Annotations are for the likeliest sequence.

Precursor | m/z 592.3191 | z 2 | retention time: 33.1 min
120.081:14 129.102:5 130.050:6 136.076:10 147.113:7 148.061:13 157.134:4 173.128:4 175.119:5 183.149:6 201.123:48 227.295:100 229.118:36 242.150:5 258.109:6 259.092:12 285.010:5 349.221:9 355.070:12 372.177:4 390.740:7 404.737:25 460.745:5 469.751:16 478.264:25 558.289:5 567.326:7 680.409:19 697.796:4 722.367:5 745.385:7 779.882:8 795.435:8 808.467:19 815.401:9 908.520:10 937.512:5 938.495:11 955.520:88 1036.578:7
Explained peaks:
148.061 y1
745.385 y6
955.520 y8
478.264 y8++
229.118 b2
795.435 b7
908.520 b8
1036.578 b9
130.050 y1-H2O
258.109 y2-H2O
259.092 y2-NH3
372.177 y3-NH3
937.512 y8-H2O
938.495 y8-NH3
469.751 y8-NH3++
201.123 a2
242.150 internal LQ
567.326 internal PLRAE
680.409 internal PLRAEL
Match: VEPLRAELQE (confidence 99%)
Mods: none
Chemical formula: C51H86N14O18
Monoisotopic mass: 1182.6245 Da
Intensity explained: 55%
Bonds covered: 5 of 9
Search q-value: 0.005
Precursor neutral mass: 1182.624 Da
Cleavage: one end was not made by the enzyme

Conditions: The sample was obtained from Homo sapiens. Enzyme used for proteolysis: trypsin. Tandem mass spectra were obtained on Orbitrap Exploris 480 by means of HCD fragmentation.